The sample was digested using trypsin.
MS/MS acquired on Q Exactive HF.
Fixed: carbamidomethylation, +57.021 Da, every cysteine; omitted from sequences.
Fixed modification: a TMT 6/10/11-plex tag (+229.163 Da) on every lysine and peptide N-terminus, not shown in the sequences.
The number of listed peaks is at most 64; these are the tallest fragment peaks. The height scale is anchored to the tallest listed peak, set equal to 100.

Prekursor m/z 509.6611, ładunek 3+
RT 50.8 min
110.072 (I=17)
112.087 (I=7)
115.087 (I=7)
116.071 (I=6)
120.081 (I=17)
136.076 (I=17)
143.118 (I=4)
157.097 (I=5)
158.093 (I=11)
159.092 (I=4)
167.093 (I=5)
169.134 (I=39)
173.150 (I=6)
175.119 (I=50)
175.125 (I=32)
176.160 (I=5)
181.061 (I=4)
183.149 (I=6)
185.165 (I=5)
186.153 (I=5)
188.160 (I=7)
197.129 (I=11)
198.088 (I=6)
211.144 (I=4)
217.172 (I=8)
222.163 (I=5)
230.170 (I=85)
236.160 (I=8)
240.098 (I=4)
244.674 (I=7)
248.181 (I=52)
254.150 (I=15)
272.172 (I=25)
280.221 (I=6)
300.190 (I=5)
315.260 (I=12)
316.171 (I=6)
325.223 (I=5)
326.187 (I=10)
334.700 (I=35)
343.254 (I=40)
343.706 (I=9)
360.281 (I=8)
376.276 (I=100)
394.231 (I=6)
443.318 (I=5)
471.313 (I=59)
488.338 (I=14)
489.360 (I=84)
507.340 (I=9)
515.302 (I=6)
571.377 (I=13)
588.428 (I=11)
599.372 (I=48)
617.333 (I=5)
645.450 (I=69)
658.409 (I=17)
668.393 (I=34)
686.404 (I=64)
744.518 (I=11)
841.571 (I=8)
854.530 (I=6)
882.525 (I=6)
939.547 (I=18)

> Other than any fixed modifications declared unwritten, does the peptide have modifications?
No, none to report.

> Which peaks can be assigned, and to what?
376.276  y1
489.360  y2
588.428  y3
645.450  y4
744.518  y5
841.571  y6
343.254  b1
471.313  b2
599.372  b3
686.404  b4
882.525  b6
939.547  b7
668.393  b4-H2O
315.260  a1
443.318  a2
571.377  a3
658.409  a4
854.530  a6
157.097  int(VG)
169.134  int(PV-CO)
197.129  int(PV)
254.150  int(PVG)
230.170  cleaved tag

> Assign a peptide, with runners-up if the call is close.
LQQSPVGVIK, firm